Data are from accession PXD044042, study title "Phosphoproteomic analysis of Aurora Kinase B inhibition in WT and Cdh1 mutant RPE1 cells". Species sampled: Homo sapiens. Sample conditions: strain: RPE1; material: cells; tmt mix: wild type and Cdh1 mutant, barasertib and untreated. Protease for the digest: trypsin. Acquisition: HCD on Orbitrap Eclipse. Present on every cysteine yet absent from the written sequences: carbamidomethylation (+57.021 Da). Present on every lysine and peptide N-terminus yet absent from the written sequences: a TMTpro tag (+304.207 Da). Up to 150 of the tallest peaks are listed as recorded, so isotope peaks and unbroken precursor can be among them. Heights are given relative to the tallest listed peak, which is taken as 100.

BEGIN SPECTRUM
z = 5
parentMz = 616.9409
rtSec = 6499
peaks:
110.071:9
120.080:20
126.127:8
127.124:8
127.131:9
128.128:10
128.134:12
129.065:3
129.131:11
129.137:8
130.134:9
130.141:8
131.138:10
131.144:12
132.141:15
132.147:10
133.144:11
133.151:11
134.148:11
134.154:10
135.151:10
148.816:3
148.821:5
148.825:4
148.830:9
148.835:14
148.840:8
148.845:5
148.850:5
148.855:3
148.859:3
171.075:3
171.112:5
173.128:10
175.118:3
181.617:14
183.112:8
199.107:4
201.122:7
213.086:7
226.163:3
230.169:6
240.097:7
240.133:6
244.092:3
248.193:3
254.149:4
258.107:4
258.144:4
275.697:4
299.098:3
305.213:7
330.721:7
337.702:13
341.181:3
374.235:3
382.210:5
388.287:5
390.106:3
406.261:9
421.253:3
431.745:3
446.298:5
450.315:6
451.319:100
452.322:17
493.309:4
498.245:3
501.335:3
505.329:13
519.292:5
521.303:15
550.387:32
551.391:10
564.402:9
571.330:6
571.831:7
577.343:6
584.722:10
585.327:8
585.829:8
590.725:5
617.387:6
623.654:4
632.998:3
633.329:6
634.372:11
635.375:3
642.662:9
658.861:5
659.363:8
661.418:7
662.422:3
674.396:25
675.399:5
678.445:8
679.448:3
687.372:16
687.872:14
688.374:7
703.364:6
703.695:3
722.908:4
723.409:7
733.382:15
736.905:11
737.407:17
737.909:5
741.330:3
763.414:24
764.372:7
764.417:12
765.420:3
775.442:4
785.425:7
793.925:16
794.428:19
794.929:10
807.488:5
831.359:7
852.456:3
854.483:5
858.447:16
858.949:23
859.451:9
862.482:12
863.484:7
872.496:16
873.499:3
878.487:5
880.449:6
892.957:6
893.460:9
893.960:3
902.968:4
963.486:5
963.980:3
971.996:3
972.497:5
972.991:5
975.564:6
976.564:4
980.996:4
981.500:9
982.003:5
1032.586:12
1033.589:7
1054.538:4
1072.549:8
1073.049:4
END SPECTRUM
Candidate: TVEEVLGHFGVNESTGLSLEQVK
Est. probability: 0.99
Formula: C124[13C]14H224N30[15N]4O44 | Theoretical neutral mass: 3079.6687 Da | Backbone bonds with an ion: 18 of 22 | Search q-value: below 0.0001 | Organism: Homo sapiens | Neutral mass: 3079.668 Da | Order not fixed by the main ion series: S14-G16, L17-L19
Annotation:
451.32 y1 +K
226.16 y1++
550.39 y2 +V
275.70 y2++
678.45 y3 +Q
807.49 y4 +E
406.26 b1 +T
505.33 b2 +V
634.37 b3 +E
763.41 b4 +E
862.48 b5 +V
975.56 b6 +L
1032.59 b7 +G
585.33 b8++ +H
658.86 b9++ +F
687.37 b10++ +G
736.91 b11++ +V
793.93 b12++ +N
858.45 b13++ +E
981.00 b16++ +STG
661.42 y3-NH3
674.40 y10-H2O++
892.96 b14-H2O++
972.00 b16-H2O++
1072.55 b18-NH3++
171.11 int(LG)
173.13 int(LS-CO)
183.11 int(LS-H2O)
201.12 int(LS)
240.10 int(EQ-H2O)
240.13 int(GLS-H2O)
244.09 int(NE)
258.11 int(EQ)
258.14 int(GLS)
110.07 Imm-H
120.08 Imm-F
305.21 tag ion
126.13 reporter ion
127.12 reporter ion
127.13 reporter ion
128.13 reporter ion
128.13 reporter ion
129.13 reporter ion
129.14 reporter ion
130.13 reporter ion
130.14 reporter ion
131.14 reporter ion
131.14 reporter ion
132.14 reporter ion
132.15 reporter ion
133.14 reporter ion
133.15 reporter ion
134.15 reporter ion
134.15 reporter ion
135.15 reporter ion
452.32 y1 isotope
551.39 y2 isotope
585.83 b8++ isotope
635.38 b3 isotope
659.36 b9++ isotope
662.42 y3-NH3 isotope
679.45 y3 isotope
687.87 b10++ isotope
688.37 b10++ 2nd isotope
737.41 b11++ isotope
737.91 b11++ 2nd isotope
764.42 b4 isotope
765.42 b4 2nd isotope
794.43 b12++ isotope
794.93 b12++ 2nd isotope
858.95 b13++ isotope
859.45 b13++ 2nd isotope
863.48 b5 isotope
893.46 b14-H2O++ isotope
893.96 b14-H2O++ 2nd isotope
972.50 b16-H2O++ isotope
972.99 b16-H2O++ 2nd isotope
976.56 b6 isotope
1033.59 b7 isotope
1073.05 b18-NH3++ isotope